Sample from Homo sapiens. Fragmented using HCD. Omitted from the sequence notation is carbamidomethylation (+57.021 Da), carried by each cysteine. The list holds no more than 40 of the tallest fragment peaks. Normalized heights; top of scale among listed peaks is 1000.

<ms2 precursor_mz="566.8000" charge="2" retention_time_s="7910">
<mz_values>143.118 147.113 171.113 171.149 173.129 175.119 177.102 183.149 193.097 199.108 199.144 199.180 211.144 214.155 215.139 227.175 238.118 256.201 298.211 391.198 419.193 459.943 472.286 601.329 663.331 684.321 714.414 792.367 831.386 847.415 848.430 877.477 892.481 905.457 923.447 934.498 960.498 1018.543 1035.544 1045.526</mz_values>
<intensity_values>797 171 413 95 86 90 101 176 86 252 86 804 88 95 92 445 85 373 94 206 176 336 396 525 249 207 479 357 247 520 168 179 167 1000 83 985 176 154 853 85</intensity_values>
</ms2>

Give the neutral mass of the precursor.
Evaluating 2 × (m/z − 1.00728) gives 1131.585 Da.

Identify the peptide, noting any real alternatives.
PTGYIESLPR, 0.90

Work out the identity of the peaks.
a2 at 171.11 | y1 at 175.12 | b2 at 199.11 | b3-H2O at 238.12 | a4 at 391.20 | b4 at 419.19 | y4 at 472.29 | y5 at 601.33 | y6 at 714.41 | y7 at 877.48 | y8 at 934.50 | y9 at 1035.54